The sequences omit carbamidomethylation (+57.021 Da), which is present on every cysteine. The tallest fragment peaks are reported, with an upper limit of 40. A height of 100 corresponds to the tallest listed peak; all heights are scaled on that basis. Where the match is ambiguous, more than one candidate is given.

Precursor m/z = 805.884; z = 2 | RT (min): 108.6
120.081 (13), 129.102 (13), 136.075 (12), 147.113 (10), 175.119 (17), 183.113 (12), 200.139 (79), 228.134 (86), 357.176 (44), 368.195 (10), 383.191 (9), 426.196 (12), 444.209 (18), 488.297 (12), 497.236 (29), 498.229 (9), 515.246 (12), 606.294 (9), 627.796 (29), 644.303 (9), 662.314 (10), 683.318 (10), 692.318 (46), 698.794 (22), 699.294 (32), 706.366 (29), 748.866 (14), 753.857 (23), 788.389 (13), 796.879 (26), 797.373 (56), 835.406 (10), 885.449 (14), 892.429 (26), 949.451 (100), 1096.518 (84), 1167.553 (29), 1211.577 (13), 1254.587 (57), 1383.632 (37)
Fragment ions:
147.11 → y1 +K
488.30 → y4 +ANR
706.37 → y6 +SM
835.41 → y7 +E
892.43 → y8 +G
949.45 → y9 +G
1096.52 → y10 +F
1167.55 → y11 +A
1254.59 → y12 +S
627.80 → y12^2
1383.63 → y13 +E
692.32 → y13^2
748.87 → y14^2 +L
228.13 → b2 +NL
357.18 → b3 +E
444.21 → b4 +S
515.25 → b5 +A
662.31 → b6 +F
129.10 → y1-18
683.32 → y13-18^2
426.20 → b4-18
497.24 → b5-18
644.30 → b6-18
200.14 → a2
796.88 → prec-18^2
797.37 → prec-17^2
120.08 → F immonium
Top hit: NLESAFGGESMANRK [almost certain, 99%]
Mods: none | Elemental formula: C66H107N21O24S | Matched intensity: 82% | Cleavages seen: 11 of 14 | Stretches of unproven order: S10-M11, A12-R14

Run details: Experimental condition: organism: Synechococcus; treatment: uninfected. The sample was digested using trypsin. The fragmentation method was HCD, and the measurements were made on Q Exactive.